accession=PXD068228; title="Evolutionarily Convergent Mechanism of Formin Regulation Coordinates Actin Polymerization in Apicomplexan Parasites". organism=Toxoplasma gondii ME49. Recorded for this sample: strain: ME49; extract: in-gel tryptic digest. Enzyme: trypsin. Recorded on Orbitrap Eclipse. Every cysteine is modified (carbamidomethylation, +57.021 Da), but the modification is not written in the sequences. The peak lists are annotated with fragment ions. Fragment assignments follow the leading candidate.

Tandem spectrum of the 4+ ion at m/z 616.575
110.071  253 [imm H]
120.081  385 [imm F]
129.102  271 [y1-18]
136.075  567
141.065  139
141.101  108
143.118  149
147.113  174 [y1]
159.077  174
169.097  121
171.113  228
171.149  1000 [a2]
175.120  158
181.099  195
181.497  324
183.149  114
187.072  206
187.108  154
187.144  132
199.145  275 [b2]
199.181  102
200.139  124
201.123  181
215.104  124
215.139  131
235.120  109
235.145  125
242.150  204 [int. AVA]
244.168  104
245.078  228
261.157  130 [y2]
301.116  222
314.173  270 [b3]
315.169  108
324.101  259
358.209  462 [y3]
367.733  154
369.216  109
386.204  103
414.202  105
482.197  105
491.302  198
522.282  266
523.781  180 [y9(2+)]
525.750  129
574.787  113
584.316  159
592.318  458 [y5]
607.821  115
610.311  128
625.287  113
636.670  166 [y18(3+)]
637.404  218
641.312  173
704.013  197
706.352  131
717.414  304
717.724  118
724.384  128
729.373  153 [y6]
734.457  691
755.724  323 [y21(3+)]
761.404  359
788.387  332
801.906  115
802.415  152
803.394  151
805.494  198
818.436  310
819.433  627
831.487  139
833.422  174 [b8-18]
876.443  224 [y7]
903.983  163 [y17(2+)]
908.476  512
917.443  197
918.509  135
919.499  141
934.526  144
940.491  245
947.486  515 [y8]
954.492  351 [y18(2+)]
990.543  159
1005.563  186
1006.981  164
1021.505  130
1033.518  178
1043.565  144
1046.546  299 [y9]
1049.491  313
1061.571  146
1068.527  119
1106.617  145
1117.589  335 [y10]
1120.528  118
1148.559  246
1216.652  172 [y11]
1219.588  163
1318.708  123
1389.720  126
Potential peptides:
1. VVDELTGHEGPIVAVAFHPHPNK (0.99)
Mods: none
Calculated mass: 2462.2706 Da
From protein: Periodic tryptophan protein PWP2, putative (TGME49_295680, A0A125YFJ2)
Position in protein: 774-796
Protein's organism: Toxoplasma gondii
Measured neutral mass: 2462.271 Da
Stretches of unproven order: E4-L5, G7-I12, P19-H20
Probably mixed in: GENILTLTAEAPPPAKPK (3+), giving 187.072 -> b2; 244.168 -> y2; 301.116 -> b3; 414.202 -> b4; 637.404 -> y6; 734.457 -> y7; 805.494 -> y8; 1106.617 -> y11